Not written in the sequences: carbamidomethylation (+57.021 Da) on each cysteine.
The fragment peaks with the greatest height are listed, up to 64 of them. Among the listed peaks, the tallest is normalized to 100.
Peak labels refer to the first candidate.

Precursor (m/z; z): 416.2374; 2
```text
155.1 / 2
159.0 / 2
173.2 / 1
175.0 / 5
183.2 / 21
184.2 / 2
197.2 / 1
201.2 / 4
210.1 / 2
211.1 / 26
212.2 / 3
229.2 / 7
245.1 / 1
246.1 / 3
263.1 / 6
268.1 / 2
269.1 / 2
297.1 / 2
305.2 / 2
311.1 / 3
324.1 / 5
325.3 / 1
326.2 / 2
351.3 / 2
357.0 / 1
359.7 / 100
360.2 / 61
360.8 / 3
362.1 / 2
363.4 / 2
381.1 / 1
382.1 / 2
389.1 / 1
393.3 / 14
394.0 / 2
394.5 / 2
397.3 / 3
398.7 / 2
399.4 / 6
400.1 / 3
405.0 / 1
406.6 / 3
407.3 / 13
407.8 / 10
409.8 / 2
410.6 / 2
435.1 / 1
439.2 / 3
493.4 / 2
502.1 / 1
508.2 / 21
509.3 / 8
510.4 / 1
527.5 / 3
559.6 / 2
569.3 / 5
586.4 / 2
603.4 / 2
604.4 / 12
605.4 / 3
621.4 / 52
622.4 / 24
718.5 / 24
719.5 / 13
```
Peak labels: y1 at 175.0 | a2 at 183.2 | b2 at 211.1 | y2-NH3 at 229.2 | y2 at 246.1 | y5++ at 311.1 | b3 at 324.1 | y6++ at 359.7 | y3 at 393.3 | precursor-H2O++ at 407.3 | b4 at 439.2 | y4 at 508.2 | y4 13C at 509.3 | b5 at 586.4 | y5-H2O at 603.4 | y5-NH3 at 604.4 | y5-NH3 13C at 605.4 | y5 at 621.4 | y5 13C at 622.4 | y6 at 718.5 | y6 13C at 719.5
Best candidate: LPLDFAR, very high, 99%
Modified residues: none
Calculated mass: 830.4650 Da
Precursor error: -5.8 ppm
Cleavages seen: 6 of 6
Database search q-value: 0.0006
Source protein: Uncharacterized protein (AB1Y20_019889, A0AB34JS46)
Residues: 316-322
Organism: Prymnesium parvum
Order not fixed by the main ion series: none

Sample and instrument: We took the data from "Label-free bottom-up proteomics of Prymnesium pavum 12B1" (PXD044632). Organism of origin: Prymnesium parvum. The sample: strain: 12B1; material: lyophilized cell pellet; extract: tryptic peptides (urea/SDS lysate). The digesting enzyme was trypsin. How were the spectra acquired? On Orbitrap Fusion, using CID. Fragment m/z values are accurate only to about 0.5.